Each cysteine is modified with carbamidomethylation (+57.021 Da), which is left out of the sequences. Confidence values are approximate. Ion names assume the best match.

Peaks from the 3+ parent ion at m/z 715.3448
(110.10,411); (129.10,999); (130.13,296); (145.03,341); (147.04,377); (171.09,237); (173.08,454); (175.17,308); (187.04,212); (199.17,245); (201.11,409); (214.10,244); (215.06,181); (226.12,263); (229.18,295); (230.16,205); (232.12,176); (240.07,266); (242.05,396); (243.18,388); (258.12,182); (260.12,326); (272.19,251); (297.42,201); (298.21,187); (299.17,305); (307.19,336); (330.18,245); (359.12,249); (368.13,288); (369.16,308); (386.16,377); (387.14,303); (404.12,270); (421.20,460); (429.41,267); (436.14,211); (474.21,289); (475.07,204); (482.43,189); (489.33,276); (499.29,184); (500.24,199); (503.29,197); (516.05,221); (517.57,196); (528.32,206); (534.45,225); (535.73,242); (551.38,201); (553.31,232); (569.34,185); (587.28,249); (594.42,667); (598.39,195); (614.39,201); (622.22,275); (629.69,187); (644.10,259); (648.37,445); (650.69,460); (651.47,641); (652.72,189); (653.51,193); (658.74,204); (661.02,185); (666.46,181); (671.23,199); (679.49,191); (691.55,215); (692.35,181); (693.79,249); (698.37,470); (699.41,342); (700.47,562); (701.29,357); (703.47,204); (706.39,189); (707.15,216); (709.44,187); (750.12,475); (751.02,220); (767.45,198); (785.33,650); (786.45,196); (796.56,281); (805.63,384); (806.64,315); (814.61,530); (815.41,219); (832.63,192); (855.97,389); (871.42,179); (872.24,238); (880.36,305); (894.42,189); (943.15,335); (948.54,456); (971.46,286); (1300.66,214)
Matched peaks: 147.04 -> y1, 307.19 -> y2, 421.20 -> y3, 648.37 -> y5, 785.33 -> y6, 971.46 -> y7, 1300.66 -> y11, 650.69 -> y11 2+, 700.47 -> y12 2+, 750.12 -> y13 2+, 814.61 -> y14 2+, 871.42 -> y15 2+, 943.15 -> y17 2+, 173.08 -> b2, 260.12 -> b3, 404.12 -> b5, 587.28 -> b13 2+, 129.10 -> y1-H2O, 242.05 -> b3-H2O, 386.16 -> b5-H2O, 145.03 -> a2, 232.12 -> a3, 709.44 -> prec-H2O 3+, 110.10 -> Imm-H, 786.45 -> y6 isotope
ID: DGSGSIEVVGSGKWHNINCK [confident, 99%]
Mods: only the fixed ones
Formula: C90H142N28O31S
Precursor error: +0.4 ppm
Backbone bonds with an ion: 13 of 19
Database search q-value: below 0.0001
From protein: Interferon-activable protein 204 (Ifi204, P0DOV2)
Neutral mass: 2143.013 Da

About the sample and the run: Species sampled: Mus musculus. The proteins underwent trypsin digestion. Fragment masses are of low resolution, good to about 0.5 m/z.